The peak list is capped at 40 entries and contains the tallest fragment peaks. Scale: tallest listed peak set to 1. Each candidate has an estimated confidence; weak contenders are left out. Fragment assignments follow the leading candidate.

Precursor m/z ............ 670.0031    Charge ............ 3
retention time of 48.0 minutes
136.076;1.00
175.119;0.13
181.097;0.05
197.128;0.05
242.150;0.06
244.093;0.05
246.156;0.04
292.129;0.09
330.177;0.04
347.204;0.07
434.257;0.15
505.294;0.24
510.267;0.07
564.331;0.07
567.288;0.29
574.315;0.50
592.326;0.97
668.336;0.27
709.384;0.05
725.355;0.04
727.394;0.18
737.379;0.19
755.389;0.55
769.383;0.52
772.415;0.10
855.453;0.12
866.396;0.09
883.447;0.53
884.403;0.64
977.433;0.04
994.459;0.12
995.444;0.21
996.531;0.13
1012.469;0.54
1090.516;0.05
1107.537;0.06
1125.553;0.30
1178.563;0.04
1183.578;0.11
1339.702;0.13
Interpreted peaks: 175.119 [y1]; 246.156 [y2]; 347.204 [y3]; 510.267 [y4]; 567.288 [y5]; 668.336 [y6]; 769.383 [y7]; 884.403 [y8]; 1012.469 [y9]; 1125.553 [y10]; 434.257 [b1]; 505.294 [b2]; 592.326 [b3]; 755.389 [b4]; 883.447 [b5]; 996.531 [b6]; 330.177 [y3-NH3]; 866.396 [y8-H2O]; 994.459 [y9-H2O]; 995.444 [y9-NH3]; 1107.537 [y10-H2O]; 574.315 [b3-H2O]; 737.379 [b4-H2O]; 564.331 [a3]; 727.394 [a4]; 855.453 [a5]; 242.150 [int(QL)]; 244.093 [int(QD)]; 292.129 [int(YQ)]; 136.076 [imm. Y]
Putative IDs:
#1 [+304.2071]-EASYQLQDTTGYTAR 0.99
Modifications: a TMTpro tag on the N-terminus | Molecular formula: C80[13C]7H135N21[15N]2O31 | Precursor error: +0.2 ppm | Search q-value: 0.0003 | Species: Rattus norvegicus

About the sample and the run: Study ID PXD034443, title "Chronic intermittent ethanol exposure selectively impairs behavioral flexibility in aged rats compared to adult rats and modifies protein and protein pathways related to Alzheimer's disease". Biological source: Rattus norvegicus. Sample details: material: hippocampus; time: young adult (8 weeks old at start); tmt mix: ethanol gavage and water gavage rats; fraction: 15. The digestion used trypsin. MS instrument: Q Exactive HF.